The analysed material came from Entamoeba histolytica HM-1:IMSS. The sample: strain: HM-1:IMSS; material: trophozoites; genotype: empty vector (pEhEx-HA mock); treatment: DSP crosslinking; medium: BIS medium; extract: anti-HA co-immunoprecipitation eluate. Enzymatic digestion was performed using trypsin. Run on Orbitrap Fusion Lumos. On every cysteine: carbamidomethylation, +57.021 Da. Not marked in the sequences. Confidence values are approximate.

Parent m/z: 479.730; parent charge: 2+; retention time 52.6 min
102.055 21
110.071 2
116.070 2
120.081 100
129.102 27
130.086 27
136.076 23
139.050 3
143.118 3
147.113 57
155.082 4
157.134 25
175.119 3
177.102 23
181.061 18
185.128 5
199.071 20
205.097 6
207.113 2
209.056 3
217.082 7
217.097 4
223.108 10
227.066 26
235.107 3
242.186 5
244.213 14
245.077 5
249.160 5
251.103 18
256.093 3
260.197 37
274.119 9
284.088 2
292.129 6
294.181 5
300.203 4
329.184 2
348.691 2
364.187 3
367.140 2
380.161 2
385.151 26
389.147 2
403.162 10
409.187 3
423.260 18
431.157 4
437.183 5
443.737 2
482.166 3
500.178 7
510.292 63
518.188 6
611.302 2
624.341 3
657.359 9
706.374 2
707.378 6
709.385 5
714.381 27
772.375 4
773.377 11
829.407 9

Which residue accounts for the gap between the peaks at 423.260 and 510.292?
The gap comes to 87.032. The residue that fits is serine (S), residue mass 87.032.

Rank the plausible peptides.
EDGFSYLK
How sure: confident, 99%

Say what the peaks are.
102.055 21 a1+
110.071 2 unknown
116.070 2 unknown
120.081 100 immonium F
129.102 27 y1-H2O+
130.086 27 y1-NH3+
136.076 23 immonium Y
139.050 3 unknown
143.118 3 unknown
147.113 57 y1+
155.082 4 unknown
157.134 25 unknown
175.119 3 unknown
177.102 23 int(GF-CO)
181.061 18 unknown
185.128 5 unknown
199.071 20 unknown
205.097 6 int(GF)
207.113 2 int(FS-CO)
209.056 3 unknown
217.082 7 a2+
217.097 4 int(FS-H2O)
223.108 10 int(SY-CO)
227.066 26 b2-H2O+
235.107 3 int(FS)
242.186 5 y2-H2O+
244.213 14 unknown
245.077 5 b2+
249.160 5 unknown
251.103 18 int(SY)
256.093 3 unknown
260.197 37 y2+
274.119 9 int(GFS-H2O)
284.088 2 b3-H2O+
292.129 6 int(GFS)
294.181 5 unknown
300.203 4 unknown
329.184 2 y5++
348.691 2 y6-H2O++
364.187 3 int(SYL)
367.140 2 unknown
380.161 2 unknown
385.151 26 unknown
389.147 2 unknown
403.162 10 unknown
409.187 3 unknown
423.260 18 y3+
431.157 4 b4-H2O+
437.183 5 unknown
443.737 2 unknown
482.166 3 unknown
500.178 7 unknown
510.292 63 y4+
518.188 6 b5-H2O+
611.302 2 unknown
624.341 3 unknown
657.359 9 y5+
706.374 2 unknown
707.378 6 unknown
709.385 5 unknown
714.381 27 y6+
772.375 4 unknown
773.377 11 unknown
829.407 9 y7+